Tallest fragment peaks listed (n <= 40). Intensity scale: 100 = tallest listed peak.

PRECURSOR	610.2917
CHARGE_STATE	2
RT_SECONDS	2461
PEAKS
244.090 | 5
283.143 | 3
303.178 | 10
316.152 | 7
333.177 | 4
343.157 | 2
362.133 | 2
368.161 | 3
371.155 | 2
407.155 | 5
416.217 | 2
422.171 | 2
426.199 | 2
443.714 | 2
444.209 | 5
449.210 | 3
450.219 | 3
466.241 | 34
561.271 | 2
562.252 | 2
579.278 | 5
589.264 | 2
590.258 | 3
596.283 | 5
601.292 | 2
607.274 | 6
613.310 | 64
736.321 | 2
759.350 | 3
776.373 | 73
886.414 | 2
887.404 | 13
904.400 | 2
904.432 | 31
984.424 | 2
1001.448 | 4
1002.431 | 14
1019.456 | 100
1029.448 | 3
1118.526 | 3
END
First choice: TVDQYFYGAR (almost certain)
Modifications: none; Formula: C56H78N14O17; Precursor error: +1.6 ppm; Bonds covered: 7 of 9; Precursor neutral mass: 1218.569 Da; Order not fixed by the main ion series: G8-R10
Ions assigned:
y3	303.18
b3	316.15
int. FYG	368.16
int. DQY	407.16
a4	416.22
b4-H2O	426.20
b4	444.21
y4-NH3	449.21
y4	466.24
a5	579.28
b5-H2O	589.26
y5-NH3	596.28
precursor-H2O^2+	601.29
b5	607.27
y5	613.31
y6-NH3	759.35
y6	776.37
y7-NH3	887.40
y7	904.43
y8-H2O	1001.45
y8-NH3	1002.43
y8	1019.46
y9	1118.53

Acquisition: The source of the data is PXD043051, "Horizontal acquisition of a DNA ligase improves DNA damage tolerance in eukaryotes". Sample from Adineta vaga. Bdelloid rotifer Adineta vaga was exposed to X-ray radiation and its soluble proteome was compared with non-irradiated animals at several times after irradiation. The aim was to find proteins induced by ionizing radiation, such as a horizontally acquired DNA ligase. Digestion: trypsin. Instrument: timsTOF Pro.